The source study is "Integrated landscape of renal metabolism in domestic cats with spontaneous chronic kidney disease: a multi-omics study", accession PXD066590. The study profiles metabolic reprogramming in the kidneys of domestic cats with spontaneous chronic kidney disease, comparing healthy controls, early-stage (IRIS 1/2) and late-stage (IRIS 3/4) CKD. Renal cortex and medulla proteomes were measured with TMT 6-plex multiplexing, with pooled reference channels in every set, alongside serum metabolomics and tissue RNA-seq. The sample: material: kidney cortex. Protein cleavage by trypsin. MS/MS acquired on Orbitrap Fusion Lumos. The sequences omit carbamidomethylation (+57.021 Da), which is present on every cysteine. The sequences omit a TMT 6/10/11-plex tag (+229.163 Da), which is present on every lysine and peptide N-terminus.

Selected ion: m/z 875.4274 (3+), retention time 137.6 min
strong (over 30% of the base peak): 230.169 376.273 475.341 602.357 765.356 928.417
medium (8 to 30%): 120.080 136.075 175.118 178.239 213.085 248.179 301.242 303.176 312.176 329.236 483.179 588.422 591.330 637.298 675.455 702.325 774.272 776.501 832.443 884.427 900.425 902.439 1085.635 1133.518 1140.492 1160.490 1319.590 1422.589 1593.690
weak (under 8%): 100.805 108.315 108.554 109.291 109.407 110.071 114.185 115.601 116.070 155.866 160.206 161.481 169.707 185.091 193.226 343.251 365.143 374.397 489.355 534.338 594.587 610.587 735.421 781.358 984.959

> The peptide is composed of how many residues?
18 residues in total.

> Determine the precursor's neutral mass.
First m/z − 1.00728, then × 3: 2623.260 Da.

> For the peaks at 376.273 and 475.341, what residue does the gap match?
The match is valine (V): gap 99.068, residue mass 99.068.

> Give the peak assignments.
immonium F 120.080, immonium Y 136.075, internal PD-CO 185.091, internal PD 213.085, whole tag 230.169, y1 376.273, y2 475.341, y3 588.422, b3 637.298, y4 675.455, b4 765.356, y5 776.501, a5 900.425, b5 928.417, b7 1140.492

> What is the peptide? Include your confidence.
YEDQYPDSTEEDFTSLVK
Probability correct: 99%
Competing matches: none
Probable second peptide in the scan: VFDYSEYWEGAR, charge 2, m/z 875.92; its peaks: y1 175.118, y3 303.176, b3 591.330, y6 781.358, y9 1160.490, y11 1422.589